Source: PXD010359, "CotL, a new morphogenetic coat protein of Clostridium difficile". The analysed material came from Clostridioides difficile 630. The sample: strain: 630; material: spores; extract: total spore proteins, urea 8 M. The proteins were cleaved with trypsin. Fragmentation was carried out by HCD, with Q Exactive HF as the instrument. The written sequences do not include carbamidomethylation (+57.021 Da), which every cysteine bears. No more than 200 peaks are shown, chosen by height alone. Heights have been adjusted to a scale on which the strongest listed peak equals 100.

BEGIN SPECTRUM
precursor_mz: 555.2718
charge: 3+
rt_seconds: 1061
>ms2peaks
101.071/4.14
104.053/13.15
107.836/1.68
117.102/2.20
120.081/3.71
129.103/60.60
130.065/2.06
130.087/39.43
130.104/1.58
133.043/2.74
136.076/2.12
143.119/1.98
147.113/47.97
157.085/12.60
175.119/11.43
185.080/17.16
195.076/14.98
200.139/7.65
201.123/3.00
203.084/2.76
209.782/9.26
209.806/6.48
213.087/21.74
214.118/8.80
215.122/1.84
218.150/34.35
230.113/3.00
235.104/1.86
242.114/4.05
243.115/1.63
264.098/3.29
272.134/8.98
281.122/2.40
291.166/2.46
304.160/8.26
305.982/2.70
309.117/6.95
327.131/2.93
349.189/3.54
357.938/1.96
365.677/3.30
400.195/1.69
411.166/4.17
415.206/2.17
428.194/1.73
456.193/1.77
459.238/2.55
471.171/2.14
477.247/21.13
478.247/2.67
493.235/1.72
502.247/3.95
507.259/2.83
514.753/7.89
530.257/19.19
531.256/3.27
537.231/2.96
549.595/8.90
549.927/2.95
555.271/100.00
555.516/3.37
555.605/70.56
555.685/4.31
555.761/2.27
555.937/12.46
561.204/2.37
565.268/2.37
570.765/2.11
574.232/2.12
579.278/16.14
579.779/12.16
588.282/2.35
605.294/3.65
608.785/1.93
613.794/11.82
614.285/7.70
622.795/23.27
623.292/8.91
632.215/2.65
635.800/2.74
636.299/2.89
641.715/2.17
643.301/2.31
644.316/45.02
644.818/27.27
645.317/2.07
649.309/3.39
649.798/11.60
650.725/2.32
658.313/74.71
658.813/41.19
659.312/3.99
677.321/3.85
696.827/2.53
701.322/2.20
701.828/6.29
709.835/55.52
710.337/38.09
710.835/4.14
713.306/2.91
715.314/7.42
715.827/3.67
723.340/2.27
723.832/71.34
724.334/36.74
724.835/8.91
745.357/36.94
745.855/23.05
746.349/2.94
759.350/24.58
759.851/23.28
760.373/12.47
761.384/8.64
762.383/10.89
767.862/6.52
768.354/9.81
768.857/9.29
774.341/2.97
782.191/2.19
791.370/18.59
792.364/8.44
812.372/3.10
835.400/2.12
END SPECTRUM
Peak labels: -
Best candidate: none found